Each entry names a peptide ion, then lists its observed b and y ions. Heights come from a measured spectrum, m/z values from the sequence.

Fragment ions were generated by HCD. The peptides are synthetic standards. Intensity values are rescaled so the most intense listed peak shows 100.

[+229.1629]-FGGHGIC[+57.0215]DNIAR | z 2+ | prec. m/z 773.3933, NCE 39
175.119 63 y1
246.156 10 y2
359.240 8 y3
377.239 21 b1
399.727 9 b6^2
434.260 15 b2
473.283 100 y4
479.742 11 b7^2
491.282 21 b3
528.256 9 y9^2
537.255 28 b8^2
588.310 9 y5
594.277 42 b9^2
628.340 29 b4
650.819 6 b10^2
685.362 34 b5
748.341 10 y6
798.446 19 b6
918.446 28 y8
1055.505 9 y9
1073.504 21 b8
1112.527 7 y10
1169.548 30 y11
1187.547 16 b9
1371.668 13 b11

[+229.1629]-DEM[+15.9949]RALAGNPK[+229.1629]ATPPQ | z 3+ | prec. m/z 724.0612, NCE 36
147.076 5 y1
244.129 45 y2
341.182 100 y3
345.197 6 b1
389.192 2 b4^2
442.230 3 y4
474.240 5 b2
602.303 2 b9^2
697.404 7 y12^2
775.454 1 y13^2
829.458 2 b11^2
864.977 2 b12^2
870.525 2 y6
915.501 3 b13^2
967.577 2 y7

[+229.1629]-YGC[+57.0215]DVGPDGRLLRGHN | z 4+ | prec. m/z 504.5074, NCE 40
133.061 9 y1
308.182 2 y8^3
327.141 6 y3
378.876 5 y10^3
393.234 23 b1
397.883 3 y11^3
433.259 4 y7^2
450.255 37 b2
461.770 75 y8^2
469.248 5 y13^3
483.242 4 y4
519.284 49 y9^2
567.810 22 y10^2
596.326 89 y5
610.286 25 b3
628.323 2 b15^3
645.855 15 y12^2
703.368 3 y13^2
709.410 7 y6
725.313 100 b4
865.511 2 y7

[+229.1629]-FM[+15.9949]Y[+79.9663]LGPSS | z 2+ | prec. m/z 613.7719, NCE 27
193.082 2 y2
290.135 33 y3
347.156 16 y4
377.239 1 b1
460.240 1 y5
524.274 2 b2
767.304 14 b3
880.388 44 b4
937.409 100 b5

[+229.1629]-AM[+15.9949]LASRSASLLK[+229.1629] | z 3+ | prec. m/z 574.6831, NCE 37
301.207 30 b1
376.276 84 y1
438.252 15 b6^2
448.243 11 b2
481.768 2 b7^2
489.360 100 y2
502.327 20 y7^2
545.843 10 y8^2
560.803 4 b9^2
561.327 16 b3
581.361 39 y9^2
602.444 41 y3
617.345 7 b10^2
632.364 17 b4
637.903 40 y10^2
673.887 6 b11^2
689.476 57 y4
711.421 9 y11^2
719.396 4 b5
760.513 29 y5
847.545 44 y6
1346.766 15 b11

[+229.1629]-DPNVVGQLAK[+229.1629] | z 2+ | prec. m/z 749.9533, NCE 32
345.197 100 b1
376.276 24 y1
442.250 2 b2
447.313 23 y2
556.293 13 b3
560.397 17 y3
577.858 8 y9^2
655.361 31 b4
688.456 7 y4
745.477 52 y5
754.430 26 b5
811.451 7 b6
844.545 31 y6
939.510 15 b7
943.614 8 y7
1052.594 10 b8
1057.657 4 y8
1123.631 12 b9
1154.709 68 y9

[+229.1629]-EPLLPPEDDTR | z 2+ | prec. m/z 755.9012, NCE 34
175.119 8 y1
276.167 100 y2
359.213 72 b1
391.194 16 y3
415.188 4 y7^2
456.266 5 b2
506.221 6 y4
569.350 28 b3
682.434 55 b4
732.316 4 y6
779.486 1 b5
829.369 37 y7
942.453 5 y8
1005.582 1 b7
1055.537 2 y9
1120.609 2 b8
1152.589 41 y10
1235.636 9 b9
1336.683 1 b10

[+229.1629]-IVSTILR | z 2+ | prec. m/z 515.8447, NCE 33
175.119 100 y1
288.203 5 y2
343.254 39 b1
401.287 3 y3
442.323 19 b2
529.355 12 b3
589.367 19 y5
630.402 62 b4
688.435 49 y6
743.486 71 b5
856.570 36 b6